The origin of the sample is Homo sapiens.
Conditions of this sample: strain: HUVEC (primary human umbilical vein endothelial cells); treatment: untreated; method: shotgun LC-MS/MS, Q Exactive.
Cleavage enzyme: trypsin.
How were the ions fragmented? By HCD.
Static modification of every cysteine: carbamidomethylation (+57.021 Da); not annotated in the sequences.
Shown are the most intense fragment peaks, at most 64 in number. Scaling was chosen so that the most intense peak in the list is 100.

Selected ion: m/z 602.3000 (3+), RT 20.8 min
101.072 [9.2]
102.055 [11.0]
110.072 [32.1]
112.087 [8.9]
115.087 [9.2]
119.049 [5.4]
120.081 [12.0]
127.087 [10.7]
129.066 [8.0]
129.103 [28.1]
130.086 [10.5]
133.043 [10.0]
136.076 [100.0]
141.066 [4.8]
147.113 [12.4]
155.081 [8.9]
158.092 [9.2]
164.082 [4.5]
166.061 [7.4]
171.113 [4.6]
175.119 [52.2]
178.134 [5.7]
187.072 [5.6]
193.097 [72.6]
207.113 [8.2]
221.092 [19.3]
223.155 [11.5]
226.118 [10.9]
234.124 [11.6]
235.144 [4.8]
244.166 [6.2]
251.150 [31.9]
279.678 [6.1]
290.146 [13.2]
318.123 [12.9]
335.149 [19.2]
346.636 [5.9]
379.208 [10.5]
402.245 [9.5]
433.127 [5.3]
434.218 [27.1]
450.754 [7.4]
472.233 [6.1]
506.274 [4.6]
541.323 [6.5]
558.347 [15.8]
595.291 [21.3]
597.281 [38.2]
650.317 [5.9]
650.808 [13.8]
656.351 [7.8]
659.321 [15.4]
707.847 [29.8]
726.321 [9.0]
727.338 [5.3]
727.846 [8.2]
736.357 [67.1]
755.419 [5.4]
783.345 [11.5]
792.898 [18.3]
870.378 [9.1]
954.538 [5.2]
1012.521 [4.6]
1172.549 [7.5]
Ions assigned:
Q immonium 101.072
E immonium 102.055
R-NH3 immonium 112.087
int(GP-CO) 127.087
C(cam) immonium 133.043
Y immonium 136.076
int(GP) 155.081
y(1)-NH3 158.092
int(LG) 171.113
y(1) 175.119
a(2) 193.097
b(2) 221.092
int(PQ) 226.118
y(4)^2+ 279.678
y(3) 402.245
y(7)^2+ 450.754
y(8)-H2O^2+ 506.274
y(4)-NH3 541.323
y(4) 558.347
y(9)^2+ 595.291
y(10)-H2O^2+ 650.317
y(10)-NH3^2+ 650.808
y(5)-NH3 656.351
y(10)^2+ 659.321
y(11)^2+ 707.847
y(12)-NH3^2+ 727.846
y(12)^2+ 736.357
y(6)-NH3 755.419
y(13)^2+ 792.898
y(8)-NH3 1012.521
y(9)-NH3 1172.549
Assignment: GYLGPQCEQVDRNIR
Conf.: 99%
Modifications: only the fixed ones; Elemental formula: C75H121N25O25S; Intensity explained: 59%; Bond coverage: 9 of 14